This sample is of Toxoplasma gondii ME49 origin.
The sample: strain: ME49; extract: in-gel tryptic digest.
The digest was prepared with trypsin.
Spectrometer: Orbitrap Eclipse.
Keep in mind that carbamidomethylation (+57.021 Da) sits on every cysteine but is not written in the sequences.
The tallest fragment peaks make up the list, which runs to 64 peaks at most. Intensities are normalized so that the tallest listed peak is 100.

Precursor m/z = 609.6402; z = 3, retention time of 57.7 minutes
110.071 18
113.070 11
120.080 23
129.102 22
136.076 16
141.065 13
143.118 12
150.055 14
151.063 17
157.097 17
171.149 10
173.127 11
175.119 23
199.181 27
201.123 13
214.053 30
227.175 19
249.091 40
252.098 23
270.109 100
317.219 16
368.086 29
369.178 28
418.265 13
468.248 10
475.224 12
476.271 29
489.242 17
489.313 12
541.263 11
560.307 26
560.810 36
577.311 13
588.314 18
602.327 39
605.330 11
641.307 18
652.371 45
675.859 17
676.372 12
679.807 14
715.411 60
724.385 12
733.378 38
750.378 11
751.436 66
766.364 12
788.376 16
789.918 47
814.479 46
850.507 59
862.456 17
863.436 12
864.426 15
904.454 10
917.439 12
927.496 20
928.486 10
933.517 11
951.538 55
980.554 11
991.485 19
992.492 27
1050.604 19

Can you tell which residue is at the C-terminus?
The residue is arginine (R).

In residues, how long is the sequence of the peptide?
A total of 16 residues.

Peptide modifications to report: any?
Yes. Reportable: oxidation on M2.

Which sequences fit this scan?
TM(ox)IDGNEVHVIIAQDR
Posterior probability: 99%
Other possibilities: nothing close

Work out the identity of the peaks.
  715.411 y6
  951.538 y8
  789.918 y14++
  814.479 y7
  249.091 b2
  602.327 y5
  733.378 y13++
  476.271 y8++
  175.119 y1
  1050.604 y9
  110.071 immonium H
  489.242 y4
  675.859 y12++
  863.436 y15++

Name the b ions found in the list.
b2.